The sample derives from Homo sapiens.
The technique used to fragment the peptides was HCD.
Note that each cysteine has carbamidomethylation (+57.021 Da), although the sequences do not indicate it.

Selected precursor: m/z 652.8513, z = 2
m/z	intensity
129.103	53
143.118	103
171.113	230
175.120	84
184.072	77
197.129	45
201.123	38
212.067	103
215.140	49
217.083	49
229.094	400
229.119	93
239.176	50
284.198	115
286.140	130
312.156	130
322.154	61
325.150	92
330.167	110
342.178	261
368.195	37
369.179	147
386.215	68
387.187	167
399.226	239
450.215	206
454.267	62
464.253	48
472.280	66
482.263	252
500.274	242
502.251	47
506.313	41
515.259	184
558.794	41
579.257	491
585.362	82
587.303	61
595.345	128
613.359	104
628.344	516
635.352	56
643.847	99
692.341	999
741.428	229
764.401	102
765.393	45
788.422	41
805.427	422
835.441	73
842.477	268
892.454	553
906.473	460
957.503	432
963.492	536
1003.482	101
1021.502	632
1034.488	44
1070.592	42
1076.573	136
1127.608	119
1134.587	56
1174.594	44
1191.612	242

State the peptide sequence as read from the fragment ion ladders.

Precursor at m/z 652.8513 and 2+, hence neutral mass 1303.688 Da.

y fragments, read from the C-terminus, starting with one water and one proton (19.018):
y1 175.120: +156.102 = R
y2 322.154: +147.034 = M(+15.99)
y3 450.215: +128.061 = Q
y4 579.257: +129.042 = E
y5 692.341: +113.084 = L/I
y6 805.427: +113.086 = L/I
y7 906.473: +101.046 = T
y8 1021.502: +115.029 = D
y9 1134.587: +113.085 = L/I
y10 1191.612: +57.025 = G
Last y ion to whole peptide (MH+): 113.08 = L/I

b series, read from the N-terminus, starting from a proton (1.007):
b2 171.113: +170.106 = a mass that would fit A + V, or G + L/I
b3 284.198: +113.085 = L/I
b4 399.226: +115.028 = D
b5 500.274: +101.048 = T
b6 613.359: +113.085 = L/I

matched_peptide = IGIDTIIEQM[+15.9949]R; calculated_mass = 1303.681 Da. Telling L from I takes more than these masses.

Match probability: 99%
Peak annotations:
ion	m/z
a2	143.12
b2	171.11
y1	175.12
int TI-H2O	197.13
int ID-CO	201.12
int TI	215.14
int DT	217.08
int ID	229.12
b3	284.20
int GID	286.14
int IDT-H2O	312.16
y2	322.15
int IDT	330.17
y3-CH4SO	386.22
int GIDT	387.19
b4	399.23
y3	450.22
a5	472.28
b5-H2O	482.26
b5	500.27
y8-H2O^2	502.25
y4-CH4SO	515.26
y9-H2O^2	558.79
y4	579.26
a6	585.36
y10-H2O^2	587.30
b6-H2O	595.35
b6	613.36
y5-CH4SO	628.34
prec-H2O^2	643.85
y5	692.34
y6-CH4SO	741.43
y6	805.43
y7-CH4SO	842.48
y7	906.47
y8-CH4SO	957.50
y8-H2O	1003.48
y8	1021.50
y9-CH4SO	1070.59
y10-CH4SO	1127.61
y9	1134.59
y10	1191.61